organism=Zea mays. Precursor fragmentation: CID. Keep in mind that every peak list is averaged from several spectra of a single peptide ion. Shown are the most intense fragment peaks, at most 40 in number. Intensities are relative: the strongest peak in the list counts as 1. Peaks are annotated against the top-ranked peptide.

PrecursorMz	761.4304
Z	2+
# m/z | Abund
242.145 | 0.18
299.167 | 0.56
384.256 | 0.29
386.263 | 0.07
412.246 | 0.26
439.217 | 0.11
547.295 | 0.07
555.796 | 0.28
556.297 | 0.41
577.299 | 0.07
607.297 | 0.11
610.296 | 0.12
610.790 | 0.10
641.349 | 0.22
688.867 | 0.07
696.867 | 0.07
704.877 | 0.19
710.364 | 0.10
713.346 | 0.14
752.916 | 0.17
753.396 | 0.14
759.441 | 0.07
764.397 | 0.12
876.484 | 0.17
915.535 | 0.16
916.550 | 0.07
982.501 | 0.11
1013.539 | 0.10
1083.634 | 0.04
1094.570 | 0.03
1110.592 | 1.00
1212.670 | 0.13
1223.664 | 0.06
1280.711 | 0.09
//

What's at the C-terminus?
Lysine (K).

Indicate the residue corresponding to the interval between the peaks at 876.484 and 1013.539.
Subtraction gives 137.055, which matches the residue mass of histidine (H) (137.059).

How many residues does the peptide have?
The peptide is 13 residues long.

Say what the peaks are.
{"b2": 242.145, "b3": 299.167, "a4": 384.256, "b4": 412.246, "y3": 439.217, "y9-NH3^2+": 547.295, "y9^2+": 555.796, "y5": 607.297, "y12^2+": 704.877, "prec-NH3^2+": 752.916, "b7": 759.441, "y7": 876.484, "b8": 915.535, "b8 iso1": 916.550, "y8": 1013.539, "b10": 1083.634, "y9": 1110.592, "b11": 1212.670, "y10": 1223.664, "y11": 1280.711}

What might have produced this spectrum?
IQGIPHLRPAEYK - almost certain

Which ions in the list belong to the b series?
b2, b3, b4, b7, b8, b10 and b11.

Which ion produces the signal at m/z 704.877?
m/z 704.877 = y12^2+; the last 12 residues (QGIPHLRPAEYK), charge 2+.